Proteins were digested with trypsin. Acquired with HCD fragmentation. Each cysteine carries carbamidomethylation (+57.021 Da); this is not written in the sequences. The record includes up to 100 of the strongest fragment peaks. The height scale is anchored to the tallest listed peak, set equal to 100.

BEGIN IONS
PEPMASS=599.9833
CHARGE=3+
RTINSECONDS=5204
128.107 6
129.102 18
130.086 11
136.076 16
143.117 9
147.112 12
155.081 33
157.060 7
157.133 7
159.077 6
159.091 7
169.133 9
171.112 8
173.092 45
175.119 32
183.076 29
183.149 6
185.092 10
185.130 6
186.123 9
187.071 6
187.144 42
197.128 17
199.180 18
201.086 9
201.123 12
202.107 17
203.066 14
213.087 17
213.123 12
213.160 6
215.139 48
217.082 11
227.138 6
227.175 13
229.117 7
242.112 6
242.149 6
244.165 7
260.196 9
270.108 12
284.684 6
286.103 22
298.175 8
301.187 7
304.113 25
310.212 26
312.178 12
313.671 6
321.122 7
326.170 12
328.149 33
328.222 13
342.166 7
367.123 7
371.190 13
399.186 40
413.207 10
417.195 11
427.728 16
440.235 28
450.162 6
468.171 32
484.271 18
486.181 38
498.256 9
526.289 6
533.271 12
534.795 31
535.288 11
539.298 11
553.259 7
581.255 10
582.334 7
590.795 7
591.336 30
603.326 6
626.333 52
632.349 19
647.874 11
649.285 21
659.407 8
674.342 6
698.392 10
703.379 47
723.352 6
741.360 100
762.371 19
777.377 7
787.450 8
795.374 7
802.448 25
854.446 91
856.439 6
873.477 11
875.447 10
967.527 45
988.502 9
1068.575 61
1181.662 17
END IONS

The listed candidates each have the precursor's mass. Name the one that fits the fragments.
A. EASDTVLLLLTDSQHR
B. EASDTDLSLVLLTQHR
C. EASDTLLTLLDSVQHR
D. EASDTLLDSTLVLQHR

It's C: EASDTLLTLLDSVQHR. The counts of b and y ions that match are 7 for A, 6 for B, 19 for C and 10 for D.

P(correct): 0.99
Ion assignments: 159.077 int AS | 173.092 a2+ | 175.119 y1+ | 183.076 b2-H2O+ | 187.144 int TL-CO | 197.128 int TL-H2O | 199.180 int LL-CO | 201.086 b2+ | 201.123 int LD-CO | 203.066 int SD | 215.139 int TL | 217.082 int DT | 227.175 int LL | 229.117 int LD | 270.108 b3-H2O+ | 286.103 int SDT-H2O | 304.113 int SDT | 310.212 int TLL-H2O | 312.178 y2+ | 313.671 y5++ | 328.222 int TLL | 371.190 y6++ | 417.195 int SDTL | 427.728 y7++ | 440.235 y3+ | 484.271 y8++ | 486.181 b5-H2O+ | 526.289 y9-NH3++ | 534.795 y9++ | 539.298 y4+ | 582.334 y10-H2O++ | 591.336 y10++ | 626.333 y5+ | 647.874 y11++ | 698.392 y12++ | 723.352 y6-H2O+ | 741.360 y6+ | 854.446 y7+ | 967.527 y8+ | 1068.575 y9+ | 1181.662 y10+